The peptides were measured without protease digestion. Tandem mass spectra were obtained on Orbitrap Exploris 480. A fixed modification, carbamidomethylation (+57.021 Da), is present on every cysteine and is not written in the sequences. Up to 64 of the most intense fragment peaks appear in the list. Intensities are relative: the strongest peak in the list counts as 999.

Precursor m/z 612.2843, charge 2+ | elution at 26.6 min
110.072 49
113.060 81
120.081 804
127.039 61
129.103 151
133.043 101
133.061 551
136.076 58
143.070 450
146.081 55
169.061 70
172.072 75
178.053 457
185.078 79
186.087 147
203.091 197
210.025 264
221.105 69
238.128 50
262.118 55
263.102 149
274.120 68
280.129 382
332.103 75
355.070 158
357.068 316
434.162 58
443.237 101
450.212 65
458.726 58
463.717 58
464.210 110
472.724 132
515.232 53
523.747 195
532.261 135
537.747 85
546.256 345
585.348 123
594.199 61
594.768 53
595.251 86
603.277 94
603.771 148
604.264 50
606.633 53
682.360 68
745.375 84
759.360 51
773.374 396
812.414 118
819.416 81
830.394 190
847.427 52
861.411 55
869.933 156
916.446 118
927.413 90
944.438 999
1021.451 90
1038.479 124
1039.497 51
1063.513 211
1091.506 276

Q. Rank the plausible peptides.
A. GQTRGLCGNFN
Probability: 0.99

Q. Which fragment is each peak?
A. y1 = 133.061; y2 = 280.129; y9 = 1038.479; b2 = 186.087; b4 = 443.237; b7 = 773.374; b8 = 830.394; b9 = 944.438; b9(2+) = 472.724; b10 = 1091.506; b10(2+) = 546.256; y2-H2O = 262.118; y2-NH3 = 263.102; y5-NH3 = 594.199; y9-NH3 = 1021.451; b2-NH3 = 169.061; b9-NH3 = 927.413; b9-H2O(2+) = 463.717; b9-NH3(2+) = 464.210; b10-NH3(2+) = 537.747; a7 = 745.375; a9 = 916.446; a10 = 1063.513; precursor-H2O(2+) = 603.277; precursor-NH3(2+) = 603.771; internal GN = 172.072; internal LC = 274.120; internal CGN = 332.103; immonium F = 120.081; immonium C(cam) = 133.043